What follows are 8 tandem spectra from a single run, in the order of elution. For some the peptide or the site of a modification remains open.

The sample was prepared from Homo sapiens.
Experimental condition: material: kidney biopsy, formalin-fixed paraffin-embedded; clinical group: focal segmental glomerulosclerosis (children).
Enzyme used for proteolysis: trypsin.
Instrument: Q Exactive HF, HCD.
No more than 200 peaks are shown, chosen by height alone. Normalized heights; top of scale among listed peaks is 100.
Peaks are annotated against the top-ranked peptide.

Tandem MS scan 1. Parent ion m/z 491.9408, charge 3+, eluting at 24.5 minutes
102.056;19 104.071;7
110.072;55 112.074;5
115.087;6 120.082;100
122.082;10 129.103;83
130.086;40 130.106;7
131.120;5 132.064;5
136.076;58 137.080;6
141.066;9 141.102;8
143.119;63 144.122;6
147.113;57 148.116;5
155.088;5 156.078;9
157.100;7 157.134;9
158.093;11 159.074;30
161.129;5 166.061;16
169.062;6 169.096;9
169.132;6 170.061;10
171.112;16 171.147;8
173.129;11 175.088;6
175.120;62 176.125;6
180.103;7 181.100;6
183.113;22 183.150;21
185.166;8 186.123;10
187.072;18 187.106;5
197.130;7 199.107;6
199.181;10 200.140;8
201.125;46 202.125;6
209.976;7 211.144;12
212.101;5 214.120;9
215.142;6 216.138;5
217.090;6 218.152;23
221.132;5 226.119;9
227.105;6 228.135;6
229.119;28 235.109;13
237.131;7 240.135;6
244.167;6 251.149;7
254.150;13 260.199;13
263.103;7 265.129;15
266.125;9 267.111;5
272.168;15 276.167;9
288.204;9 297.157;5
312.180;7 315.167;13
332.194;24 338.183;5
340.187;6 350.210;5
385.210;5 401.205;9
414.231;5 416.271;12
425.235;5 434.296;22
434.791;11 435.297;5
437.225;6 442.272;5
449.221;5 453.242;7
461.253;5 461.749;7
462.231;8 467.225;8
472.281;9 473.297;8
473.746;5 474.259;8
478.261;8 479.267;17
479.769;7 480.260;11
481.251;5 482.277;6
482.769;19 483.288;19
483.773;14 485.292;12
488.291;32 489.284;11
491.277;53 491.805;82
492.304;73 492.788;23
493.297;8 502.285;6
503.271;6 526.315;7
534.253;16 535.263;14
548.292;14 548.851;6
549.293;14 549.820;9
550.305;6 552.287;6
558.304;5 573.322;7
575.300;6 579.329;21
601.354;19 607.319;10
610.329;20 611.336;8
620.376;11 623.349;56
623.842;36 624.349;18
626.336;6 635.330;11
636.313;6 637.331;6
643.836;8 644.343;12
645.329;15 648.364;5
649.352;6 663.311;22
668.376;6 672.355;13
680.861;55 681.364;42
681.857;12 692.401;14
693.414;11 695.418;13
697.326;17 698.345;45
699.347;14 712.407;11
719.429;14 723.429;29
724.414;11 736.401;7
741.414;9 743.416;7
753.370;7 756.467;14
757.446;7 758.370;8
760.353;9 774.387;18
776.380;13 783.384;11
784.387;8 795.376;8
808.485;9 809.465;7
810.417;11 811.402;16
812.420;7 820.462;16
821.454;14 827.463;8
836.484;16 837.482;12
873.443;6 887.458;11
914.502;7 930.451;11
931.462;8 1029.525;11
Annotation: 147.113 -> y1; 218.152 -> y2; 332.194 -> y3; 216.138 -> y4++; 827.463 -> y8; 485.292 -> y9++; 549.820 -> y10++; 623.349 -> y11++; 680.861 -> y12++; 229.119 -> b2; 776.380 -> b6; 873.443 -> b7; 437.225 -> b7++; 129.103 -> y1-H2O; 130.086 -> y1-NH3; 200.140 -> y2-H2O; 315.167 -> y3-NH3; 672.355 -> y12-NH3++; 758.370 -> b6-H2O; 201.125 -> a2; 340.187 -> int(EPL); 401.205 -> int(EK(+14.02)E); 102.056 -> Imm-E; 120.082 -> Imm-F; 130.106 -> y1-H2O isotope; 148.116 -> y1 isotope; 681.364 -> y12++ isotope
Call: IDFEK(+14.02)EPLGVNAK - 65%; else IDFEKE(+14.02)PLGVNAK - 20%; else other - 15%
Protein's organism: Homo sapiens

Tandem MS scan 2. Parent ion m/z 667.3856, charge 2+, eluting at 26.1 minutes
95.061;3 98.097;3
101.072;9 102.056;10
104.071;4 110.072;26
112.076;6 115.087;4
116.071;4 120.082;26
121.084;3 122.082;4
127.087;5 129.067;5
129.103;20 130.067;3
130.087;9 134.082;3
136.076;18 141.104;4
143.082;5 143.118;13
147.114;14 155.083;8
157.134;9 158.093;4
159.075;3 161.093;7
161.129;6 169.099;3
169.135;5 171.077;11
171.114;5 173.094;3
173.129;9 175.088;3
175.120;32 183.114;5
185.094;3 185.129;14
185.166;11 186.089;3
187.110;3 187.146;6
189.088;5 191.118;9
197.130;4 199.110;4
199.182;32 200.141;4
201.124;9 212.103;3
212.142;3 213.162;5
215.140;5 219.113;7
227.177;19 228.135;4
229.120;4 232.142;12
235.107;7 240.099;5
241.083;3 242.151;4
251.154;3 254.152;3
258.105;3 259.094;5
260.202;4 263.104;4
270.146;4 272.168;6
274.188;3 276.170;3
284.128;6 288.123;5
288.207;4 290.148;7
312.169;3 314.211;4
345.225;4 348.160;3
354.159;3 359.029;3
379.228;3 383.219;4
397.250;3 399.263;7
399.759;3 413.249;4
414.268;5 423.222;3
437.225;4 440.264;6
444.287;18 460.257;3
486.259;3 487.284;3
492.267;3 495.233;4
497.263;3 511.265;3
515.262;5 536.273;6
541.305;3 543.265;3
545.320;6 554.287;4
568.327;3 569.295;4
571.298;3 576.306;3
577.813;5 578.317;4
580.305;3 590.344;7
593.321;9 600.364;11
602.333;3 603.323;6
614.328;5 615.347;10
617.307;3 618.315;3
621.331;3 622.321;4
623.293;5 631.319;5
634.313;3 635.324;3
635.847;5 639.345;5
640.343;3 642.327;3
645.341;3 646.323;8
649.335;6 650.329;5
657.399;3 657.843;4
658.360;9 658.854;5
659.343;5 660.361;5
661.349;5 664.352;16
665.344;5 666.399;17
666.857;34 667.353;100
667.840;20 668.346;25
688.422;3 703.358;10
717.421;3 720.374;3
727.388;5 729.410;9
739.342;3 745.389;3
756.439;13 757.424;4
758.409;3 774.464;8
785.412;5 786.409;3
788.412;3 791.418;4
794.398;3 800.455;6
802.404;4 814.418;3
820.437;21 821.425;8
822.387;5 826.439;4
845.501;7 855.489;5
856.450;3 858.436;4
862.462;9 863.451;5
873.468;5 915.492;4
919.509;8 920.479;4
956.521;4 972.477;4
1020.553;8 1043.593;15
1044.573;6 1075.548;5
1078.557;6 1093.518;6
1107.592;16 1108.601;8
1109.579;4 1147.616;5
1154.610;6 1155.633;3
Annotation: 175.120 -> y1; 232.142 -> y2; 345.225 -> y3; 492.267 -> y4; 593.321 -> y5; 664.352 -> y6; 820.437 -> y7; 919.509 -> y8; 460.257 -> y8++; 1020.553 -> y9; 1107.592 -> y10; 227.177 -> b2; 314.211 -> b3; 158.093 -> y1-NH3; 756.439 -> y7-CH4SO; 1043.593 -> y10-CH4SO; 602.333 -> y11-NH3++; 397.250 -> b4-H2O; 199.182 -> a2; 1108.601 -> y10 isotope
Call: ILSTVK(+27.99)ATM(+15.99)LGR - 90%
Elemental formula: C57H104N16O18S | Theoretical neutral mass: 1332.7435 Da | Precursor mass error: +9.8 ppm | Share of listed intensity explained: 17% | Protein's organism: Homo sapiens

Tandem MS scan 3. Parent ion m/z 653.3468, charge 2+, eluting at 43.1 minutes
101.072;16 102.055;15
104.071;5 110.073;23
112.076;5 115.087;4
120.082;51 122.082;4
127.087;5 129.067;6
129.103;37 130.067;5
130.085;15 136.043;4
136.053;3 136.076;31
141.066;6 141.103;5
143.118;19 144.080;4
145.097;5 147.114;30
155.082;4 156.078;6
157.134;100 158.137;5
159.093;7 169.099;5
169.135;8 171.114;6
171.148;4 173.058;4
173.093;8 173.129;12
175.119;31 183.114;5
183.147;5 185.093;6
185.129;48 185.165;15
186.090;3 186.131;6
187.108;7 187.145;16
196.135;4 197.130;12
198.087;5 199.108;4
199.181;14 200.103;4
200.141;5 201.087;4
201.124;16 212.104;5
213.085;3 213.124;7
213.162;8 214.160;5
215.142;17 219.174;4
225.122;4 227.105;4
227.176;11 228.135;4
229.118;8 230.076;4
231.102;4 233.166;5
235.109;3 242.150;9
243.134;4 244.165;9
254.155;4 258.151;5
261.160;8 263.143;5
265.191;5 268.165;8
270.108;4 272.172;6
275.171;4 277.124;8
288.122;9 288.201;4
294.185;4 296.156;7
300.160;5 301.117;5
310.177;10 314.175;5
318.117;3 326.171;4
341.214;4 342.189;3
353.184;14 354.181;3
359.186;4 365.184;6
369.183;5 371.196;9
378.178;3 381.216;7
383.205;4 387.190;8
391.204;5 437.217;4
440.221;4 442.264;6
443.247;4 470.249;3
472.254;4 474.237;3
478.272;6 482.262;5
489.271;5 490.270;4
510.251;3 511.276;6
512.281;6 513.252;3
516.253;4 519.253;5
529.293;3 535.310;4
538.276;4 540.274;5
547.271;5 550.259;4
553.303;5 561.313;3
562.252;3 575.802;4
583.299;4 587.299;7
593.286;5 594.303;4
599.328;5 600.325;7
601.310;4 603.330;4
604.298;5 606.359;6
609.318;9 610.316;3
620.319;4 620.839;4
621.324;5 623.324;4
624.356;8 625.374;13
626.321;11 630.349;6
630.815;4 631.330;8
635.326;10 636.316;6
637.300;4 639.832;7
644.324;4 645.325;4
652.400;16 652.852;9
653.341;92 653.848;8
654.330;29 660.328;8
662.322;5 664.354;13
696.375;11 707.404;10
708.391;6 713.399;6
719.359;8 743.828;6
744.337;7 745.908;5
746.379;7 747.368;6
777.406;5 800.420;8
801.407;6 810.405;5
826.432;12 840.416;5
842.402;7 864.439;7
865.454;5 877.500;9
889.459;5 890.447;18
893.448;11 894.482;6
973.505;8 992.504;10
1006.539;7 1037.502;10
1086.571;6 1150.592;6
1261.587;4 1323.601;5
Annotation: 147.114 -> y1; 365.184 -> y3; 478.272 -> y4; 777.406 -> y7; 864.439 -> y8; 992.504 -> y10; 213.124 -> b2; 314.175 -> b3; 371.196 -> b4; 713.399 -> b8; 129.103 -> y1-H2O; 130.085 -> y1-NH3; 200.141 -> y2-H2O; 201.124 -> y2-NH3; 538.276 -> y11-H2O++; 296.156 -> b3-H2O; 353.184 -> b4-H2O; 810.405 -> b9-H2O; 185.129 -> a2; 644.324 -> prec-H2O++; 653.341 -> prec++; 186.131 -> a2 isotope; 653.848 -> prec++ isotope
Call: (+27.99)-AITGASLADIM(+15.99)AK - 70%; else other - 30%

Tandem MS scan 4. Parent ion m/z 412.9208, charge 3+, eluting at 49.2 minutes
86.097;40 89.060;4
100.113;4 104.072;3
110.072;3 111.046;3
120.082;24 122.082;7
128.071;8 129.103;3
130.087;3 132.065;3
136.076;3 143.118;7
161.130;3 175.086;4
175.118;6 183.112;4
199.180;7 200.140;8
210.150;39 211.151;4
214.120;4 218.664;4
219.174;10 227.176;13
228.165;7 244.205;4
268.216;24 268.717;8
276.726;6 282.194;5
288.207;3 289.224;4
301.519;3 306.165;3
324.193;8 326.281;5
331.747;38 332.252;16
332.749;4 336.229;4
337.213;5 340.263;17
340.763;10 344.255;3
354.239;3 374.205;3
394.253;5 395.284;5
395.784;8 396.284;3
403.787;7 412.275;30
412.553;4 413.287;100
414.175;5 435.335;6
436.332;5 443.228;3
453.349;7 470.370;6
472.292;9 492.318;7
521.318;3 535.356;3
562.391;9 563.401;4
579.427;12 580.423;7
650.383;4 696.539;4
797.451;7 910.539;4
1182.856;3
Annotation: 289.224 -> y2; 535.356 -> y4; 650.383 -> y5; 797.451 -> y6; 910.539 -> y7; 214.120 -> b2; 129.103 -> y1-H2O; 130.087 -> y1-NH3; 86.097 -> Imm-L/I; 120.082 -> Imm-F
Call: VNILFDFVK(+14.02)K - 55%; else VNILFDFVKK(+14.02) - 15%; else other - 30%

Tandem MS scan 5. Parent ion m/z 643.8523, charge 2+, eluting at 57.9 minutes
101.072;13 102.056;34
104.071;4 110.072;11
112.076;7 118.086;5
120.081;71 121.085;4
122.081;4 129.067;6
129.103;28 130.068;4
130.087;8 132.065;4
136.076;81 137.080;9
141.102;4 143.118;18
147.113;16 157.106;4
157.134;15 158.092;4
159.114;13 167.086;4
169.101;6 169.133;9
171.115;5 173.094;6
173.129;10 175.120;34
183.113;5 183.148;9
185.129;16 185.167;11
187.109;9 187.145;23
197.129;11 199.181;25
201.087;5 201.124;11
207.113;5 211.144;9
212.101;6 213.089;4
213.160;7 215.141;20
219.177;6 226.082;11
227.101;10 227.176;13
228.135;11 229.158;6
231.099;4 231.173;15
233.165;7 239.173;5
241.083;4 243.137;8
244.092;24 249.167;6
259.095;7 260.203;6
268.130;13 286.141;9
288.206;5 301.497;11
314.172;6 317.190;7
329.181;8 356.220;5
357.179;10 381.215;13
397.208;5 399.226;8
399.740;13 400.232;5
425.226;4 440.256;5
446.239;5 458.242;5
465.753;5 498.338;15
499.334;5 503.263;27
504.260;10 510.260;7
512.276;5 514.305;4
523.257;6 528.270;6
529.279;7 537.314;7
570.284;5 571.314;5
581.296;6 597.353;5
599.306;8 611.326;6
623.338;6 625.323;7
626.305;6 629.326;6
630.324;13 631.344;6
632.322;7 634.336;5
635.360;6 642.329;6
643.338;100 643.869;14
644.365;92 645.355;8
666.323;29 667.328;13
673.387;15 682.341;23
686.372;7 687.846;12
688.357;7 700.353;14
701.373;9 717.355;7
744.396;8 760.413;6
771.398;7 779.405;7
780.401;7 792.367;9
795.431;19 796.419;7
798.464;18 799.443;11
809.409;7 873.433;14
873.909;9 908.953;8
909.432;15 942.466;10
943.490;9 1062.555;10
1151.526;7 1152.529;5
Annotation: 118.086 -> y1; 231.173 -> y2; 286.141 -> b2; 399.226 -> b3; 528.270 -> b4; 599.306 -> b5; 700.353 -> b6; 213.160 -> y2-H2O; 268.130 -> b2-H2O; 381.215 -> b3-H2O; 510.260 -> b4-H2O; 581.296 -> b5-H2O; 682.341 -> b6-H2O; 795.431 -> b7-H2O; 796.419 -> b7-NH3; 102.056 -> a1; 571.314 -> a5
Call: EK(+27.99)LEATINELV - 20%; else (+27.99)-EKLEATINELV - 20%; else other - 60%

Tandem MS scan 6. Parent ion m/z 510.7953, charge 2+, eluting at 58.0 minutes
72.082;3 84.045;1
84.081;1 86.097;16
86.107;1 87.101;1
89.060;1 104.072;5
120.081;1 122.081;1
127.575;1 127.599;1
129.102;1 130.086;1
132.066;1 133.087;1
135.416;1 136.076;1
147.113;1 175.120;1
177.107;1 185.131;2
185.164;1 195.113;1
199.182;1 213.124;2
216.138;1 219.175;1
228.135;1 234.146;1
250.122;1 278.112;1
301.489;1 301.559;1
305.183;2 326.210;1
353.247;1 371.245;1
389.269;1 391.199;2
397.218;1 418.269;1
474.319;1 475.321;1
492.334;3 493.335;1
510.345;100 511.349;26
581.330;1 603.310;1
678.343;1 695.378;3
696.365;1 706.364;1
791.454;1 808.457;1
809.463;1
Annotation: 147.113 -> y1; 234.146 -> y2; 305.183 -> y3; 418.269 -> y4; 581.330 -> y5; 695.378 -> y6; 808.457 -> y7; 213.124 -> b2; 326.210 -> b3; 603.310 -> b5; 129.102 -> y1-H2O; 130.086 -> y1-NH3; 216.138 -> y2-H2O; 678.343 -> y6-NH3; 195.113 -> b2-H2O; 185.131 -> a2; 228.135 -> int(LN); 278.112 -> int(NY); 391.199 -> int(LNY); 84.081 -> Imm-K-NH3; 86.097 -> Imm-L/I; 136.076 -> Imm-Y; 87.101 -> Imm-L/I isotope; 809.463 -> y7 isotope
Call: (+27.99)-AILNYIASK - 85%; else other - 15%
Elemental formula: C47H77N11O14 | Theoretical neutral mass: 1019.5651 Da | Precursor mass error: +10.7 ppm | Share of listed intensity explained: 20%

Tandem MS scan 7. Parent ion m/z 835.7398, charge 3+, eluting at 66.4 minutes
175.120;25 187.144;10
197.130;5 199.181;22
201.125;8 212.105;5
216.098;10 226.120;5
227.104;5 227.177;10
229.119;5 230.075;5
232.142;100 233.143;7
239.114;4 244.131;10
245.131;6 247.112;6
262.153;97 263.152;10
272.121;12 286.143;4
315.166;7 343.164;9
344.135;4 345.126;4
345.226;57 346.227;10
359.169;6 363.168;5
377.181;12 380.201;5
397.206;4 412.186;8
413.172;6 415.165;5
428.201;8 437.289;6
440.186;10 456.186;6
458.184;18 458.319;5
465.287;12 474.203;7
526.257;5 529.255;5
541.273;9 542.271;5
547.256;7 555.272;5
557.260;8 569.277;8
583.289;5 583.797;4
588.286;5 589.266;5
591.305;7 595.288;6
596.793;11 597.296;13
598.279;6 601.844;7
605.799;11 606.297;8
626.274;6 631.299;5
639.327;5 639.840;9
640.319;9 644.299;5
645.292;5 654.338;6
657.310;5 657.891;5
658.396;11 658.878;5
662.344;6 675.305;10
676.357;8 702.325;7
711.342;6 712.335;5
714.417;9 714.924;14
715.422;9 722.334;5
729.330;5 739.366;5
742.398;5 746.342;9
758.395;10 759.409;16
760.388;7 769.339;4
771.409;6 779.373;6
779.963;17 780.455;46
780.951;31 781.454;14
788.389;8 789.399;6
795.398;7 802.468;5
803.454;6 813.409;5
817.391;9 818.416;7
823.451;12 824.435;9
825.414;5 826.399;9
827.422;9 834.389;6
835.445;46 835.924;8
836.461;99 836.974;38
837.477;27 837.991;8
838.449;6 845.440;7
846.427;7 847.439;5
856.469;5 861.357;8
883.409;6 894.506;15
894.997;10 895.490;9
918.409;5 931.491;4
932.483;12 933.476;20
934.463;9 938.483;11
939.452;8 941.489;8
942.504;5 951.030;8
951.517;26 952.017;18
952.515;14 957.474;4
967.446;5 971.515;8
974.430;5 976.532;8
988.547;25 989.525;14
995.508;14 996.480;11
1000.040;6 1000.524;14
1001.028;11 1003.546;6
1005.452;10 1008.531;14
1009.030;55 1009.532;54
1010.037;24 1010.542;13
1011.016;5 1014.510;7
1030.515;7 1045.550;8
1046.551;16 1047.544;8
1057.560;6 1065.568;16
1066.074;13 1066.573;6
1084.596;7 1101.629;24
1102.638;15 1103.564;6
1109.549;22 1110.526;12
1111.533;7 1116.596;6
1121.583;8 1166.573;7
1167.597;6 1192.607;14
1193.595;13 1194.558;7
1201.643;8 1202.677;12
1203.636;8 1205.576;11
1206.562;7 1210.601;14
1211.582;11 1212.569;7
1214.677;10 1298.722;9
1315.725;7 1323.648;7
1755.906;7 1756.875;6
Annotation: 175.120 -> y1; 232.142 -> y2; 345.226 -> y3; 918.409 -> y8; 1005.452 -> y9; 1205.576 -> y11; 272.121 -> b3; 343.164 -> b4; 458.184 -> b5; 557.260 -> b6; 644.299 -> b7; 729.330 -> y6-NH3; 440.186 -> b5-H2O; 626.274 -> b7-H2O; 739.366 -> b8-H2O; 244.131 -> a3; 315.166 -> a4; 233.143 -> y2 isotope; 346.227 -> y3 isotope
Call: DGVADVSIEDSVISLSGDHC(+47.98)IIGR - 35%; else other - 65%

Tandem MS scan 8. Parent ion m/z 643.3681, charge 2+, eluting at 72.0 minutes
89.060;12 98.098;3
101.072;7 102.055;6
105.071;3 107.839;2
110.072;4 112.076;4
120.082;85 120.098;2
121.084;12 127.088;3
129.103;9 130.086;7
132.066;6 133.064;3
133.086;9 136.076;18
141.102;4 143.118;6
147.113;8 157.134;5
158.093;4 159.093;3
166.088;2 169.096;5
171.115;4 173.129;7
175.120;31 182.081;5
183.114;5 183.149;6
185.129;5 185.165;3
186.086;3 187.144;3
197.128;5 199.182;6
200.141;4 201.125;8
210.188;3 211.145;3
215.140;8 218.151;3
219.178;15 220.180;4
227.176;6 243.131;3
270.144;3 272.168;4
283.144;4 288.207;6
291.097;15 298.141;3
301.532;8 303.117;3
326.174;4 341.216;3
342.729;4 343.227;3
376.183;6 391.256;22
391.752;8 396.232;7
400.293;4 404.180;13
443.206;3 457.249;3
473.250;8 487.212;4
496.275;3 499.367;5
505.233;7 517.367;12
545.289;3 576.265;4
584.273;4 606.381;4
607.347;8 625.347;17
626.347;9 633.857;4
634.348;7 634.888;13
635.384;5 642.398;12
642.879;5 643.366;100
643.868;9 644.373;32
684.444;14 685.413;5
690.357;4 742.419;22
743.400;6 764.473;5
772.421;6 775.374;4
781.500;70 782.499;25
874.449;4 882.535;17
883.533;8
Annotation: 175.120 -> y1; 684.444 -> y6; 342.729 -> y6++; 781.500 -> y7; 391.256 -> y7++; 882.535 -> y8; 291.097 -> b2; 404.180 -> b3; 505.233 -> b4; 158.093 -> y1-NH3; 764.473 -> y7-NH3; 487.212 -> b4-H2O; 584.273 -> b5-H2O; 376.183 -> a3; 634.348 -> prec-H2O++; 643.366 -> prec++; 173.129 -> int(LS-CO); 183.114 -> int(LS-H2O); 183.149 -> int(PL-CO); 187.144 -> int(LT-CO); 197.128 -> int(LT-H2O); 199.182 -> int(LL-CO); 201.125 -> int(LS); 211.145 -> int(PL); 215.140 -> int(LT); 227.176 -> int(LL); 120.082 -> Imm-F; 121.084 -> Imm-F isotope; 343.227 -> y6++ isotope; 643.868 -> prec++ isotope; 782.499 -> y7 isotope; 883.533 -> y8 isotope
Call: (+27.99)-DFLTPPLLSVR - 85%; else other - 15%
Elemental formula: C60H96N14O17 | Theoretical neutral mass: 1284.7078 Da | Precursor mass error: +10.8 ppm | Share of listed intensity explained: 54% | Protein's organism: Homo sapiens